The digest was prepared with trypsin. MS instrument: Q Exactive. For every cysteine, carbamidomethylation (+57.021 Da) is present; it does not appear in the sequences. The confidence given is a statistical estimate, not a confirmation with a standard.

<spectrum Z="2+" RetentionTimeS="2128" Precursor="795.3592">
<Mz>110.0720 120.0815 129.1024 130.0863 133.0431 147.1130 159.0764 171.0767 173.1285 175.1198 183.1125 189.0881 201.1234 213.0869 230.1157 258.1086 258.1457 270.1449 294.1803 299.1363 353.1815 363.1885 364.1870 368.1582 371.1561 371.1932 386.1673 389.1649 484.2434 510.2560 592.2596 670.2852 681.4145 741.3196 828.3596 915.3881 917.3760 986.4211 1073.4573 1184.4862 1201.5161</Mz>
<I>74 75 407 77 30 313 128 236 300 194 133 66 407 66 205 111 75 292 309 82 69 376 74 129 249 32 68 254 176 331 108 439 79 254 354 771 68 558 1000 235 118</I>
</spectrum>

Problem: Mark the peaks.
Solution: 120.0815: imm F; 129.1024: y1-H2O; 130.0863: y1-NH3; 133.0431: imm C(cam); 147.1130: y1; 159.0764: int(SA); 171.0767: int(ST-H2O); 173.1285: a2; 183.1125: b2-H2O; 189.0881: int(ST); 201.1234: b2; 230.1157: int(TQ); 258.1457: y2-H2O; 270.1449: b3-H2O; 363.1885: y3; 371.1932: b4-H2O; 510.2560: y4; 592.2596: y11-H2O(2+); 670.2852: y5; 741.3196: y6; 828.3596: y7; 915.3881: y8; 986.4211: y9; 1073.4573: y10; 1184.4862: y11-NH3; 1201.5161: y11

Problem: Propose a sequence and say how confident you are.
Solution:
  LSSTQSASSACFSEK [0.99]

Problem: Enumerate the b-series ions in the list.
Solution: b2.

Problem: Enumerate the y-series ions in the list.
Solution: y1, y3, y4, y5, y6, y7, y8, y9, y10 and y11.